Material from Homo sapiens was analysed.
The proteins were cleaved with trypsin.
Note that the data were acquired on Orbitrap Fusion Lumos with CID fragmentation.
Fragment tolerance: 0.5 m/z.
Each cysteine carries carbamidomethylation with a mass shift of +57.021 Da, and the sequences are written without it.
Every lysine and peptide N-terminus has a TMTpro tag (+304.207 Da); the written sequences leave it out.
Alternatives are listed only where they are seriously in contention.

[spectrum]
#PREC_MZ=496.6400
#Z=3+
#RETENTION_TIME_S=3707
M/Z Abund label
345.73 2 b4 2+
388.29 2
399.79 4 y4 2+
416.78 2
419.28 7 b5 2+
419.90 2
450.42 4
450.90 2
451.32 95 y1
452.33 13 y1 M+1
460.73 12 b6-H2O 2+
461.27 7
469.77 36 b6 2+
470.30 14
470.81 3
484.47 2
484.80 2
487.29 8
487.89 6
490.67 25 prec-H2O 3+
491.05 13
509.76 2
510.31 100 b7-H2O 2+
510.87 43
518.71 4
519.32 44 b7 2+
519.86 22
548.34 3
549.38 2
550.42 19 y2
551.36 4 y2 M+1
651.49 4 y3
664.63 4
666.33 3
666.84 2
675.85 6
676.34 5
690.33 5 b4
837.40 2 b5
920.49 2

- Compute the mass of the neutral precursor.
  It comes to 1486.898 Da, via (m/z − 1.00728) × 3.

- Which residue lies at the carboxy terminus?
  Lysine, written K.

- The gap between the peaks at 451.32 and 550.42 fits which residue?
  Here the gap is 99.10, a match for valine (V) with its residue mass of 99.07.

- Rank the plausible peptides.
  TGVQFTVK (99%)

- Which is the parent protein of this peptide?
  Signal transducer and activator of transcription 1-alpha/beta (STAT1, P42224), residues 337 to 344.

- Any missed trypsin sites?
  No missed sites.